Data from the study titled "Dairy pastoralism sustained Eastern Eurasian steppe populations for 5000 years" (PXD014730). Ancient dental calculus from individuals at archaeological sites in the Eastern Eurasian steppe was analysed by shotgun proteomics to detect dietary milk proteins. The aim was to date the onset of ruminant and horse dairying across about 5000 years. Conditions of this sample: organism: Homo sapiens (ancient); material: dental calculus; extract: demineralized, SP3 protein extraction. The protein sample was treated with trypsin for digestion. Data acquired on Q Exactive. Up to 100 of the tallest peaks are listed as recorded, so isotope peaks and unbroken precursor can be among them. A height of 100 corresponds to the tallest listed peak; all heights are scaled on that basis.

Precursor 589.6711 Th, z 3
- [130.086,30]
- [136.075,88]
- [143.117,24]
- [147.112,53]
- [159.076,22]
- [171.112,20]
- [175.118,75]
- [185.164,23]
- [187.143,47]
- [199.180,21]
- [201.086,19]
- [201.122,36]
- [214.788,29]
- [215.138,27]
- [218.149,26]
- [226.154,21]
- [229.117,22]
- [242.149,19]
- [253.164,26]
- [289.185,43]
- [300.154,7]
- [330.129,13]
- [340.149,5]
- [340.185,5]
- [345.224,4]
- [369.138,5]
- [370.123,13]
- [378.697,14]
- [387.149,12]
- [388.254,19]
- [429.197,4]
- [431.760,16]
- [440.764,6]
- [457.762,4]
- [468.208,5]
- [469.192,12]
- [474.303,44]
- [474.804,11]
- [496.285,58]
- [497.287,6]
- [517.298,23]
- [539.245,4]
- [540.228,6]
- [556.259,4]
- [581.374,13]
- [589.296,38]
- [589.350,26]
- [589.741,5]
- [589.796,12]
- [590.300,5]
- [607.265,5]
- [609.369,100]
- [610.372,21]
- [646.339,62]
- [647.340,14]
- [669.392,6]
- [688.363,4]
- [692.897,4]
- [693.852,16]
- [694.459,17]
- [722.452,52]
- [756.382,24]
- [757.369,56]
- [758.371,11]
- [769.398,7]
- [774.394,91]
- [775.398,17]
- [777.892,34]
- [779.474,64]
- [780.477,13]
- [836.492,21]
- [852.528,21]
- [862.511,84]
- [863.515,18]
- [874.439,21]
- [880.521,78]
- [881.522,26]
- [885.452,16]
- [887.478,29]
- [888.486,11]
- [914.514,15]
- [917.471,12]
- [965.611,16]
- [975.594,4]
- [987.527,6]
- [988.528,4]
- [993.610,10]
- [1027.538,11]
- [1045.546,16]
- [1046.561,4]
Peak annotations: 130.086 [y1-NH3], 143.117 [internal LG-CO], 147.112 [y1], 159.076 [internal GT], 171.112 [internal LG], 175.118 [b3-H2O(2+)], 187.143 [internal TI-CO], 201.122 [y2-NH3], 215.138 [internal TI], 218.149 [y2], 229.117 [internal EV], 242.149 [internal IQ], 253.164 [b2-NH3], 289.185 [y3], 300.154 [internal EVA], 340.185 [internal PEI], 369.138 [internal QEE-H2O], 378.697 [y7-H2O(2+)], 387.149 [internal QEE], 388.254 [y4], 429.197 [internal EEVA], 431.760 [b8-H2O(2+)], 440.764 [b8(2+)], 496.285 [b4], 497.287 [b4 iso1], 517.298 [y5], 581.374 [a5], 609.369 [b5], 610.372 [b5 iso1], 646.339 [y6], 647.340 [y6 iso1], 694.459 [a6], 722.452 [b6], 756.382 [y7-H2O], 757.369 [y7-NH3], 758.371 [y7-NH3 iso1], 774.394 [y7], 775.398 [y7 iso1], 779.474 [b7], 780.477 [b7 iso1], 852.528 [a8], 862.511 [b8-H2O], 863.515 [b8-H2O iso1], 880.521 [b8], 881.522 [b8 iso1], 887.478 [y8], 888.486 [y8 iso1], 965.611 [a9], 975.594 [b9-H2O], 993.610 [b9], 1027.538 [y10-H2O], 1045.546 [y10]
Top hit: LRPEILGTIQEEVAAK, confident
Mods: none; Chemical formula: C78H135N21O25; Precursor error: -1.3 ppm; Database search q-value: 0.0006; Residues whose order the peaks leave open: L1-E4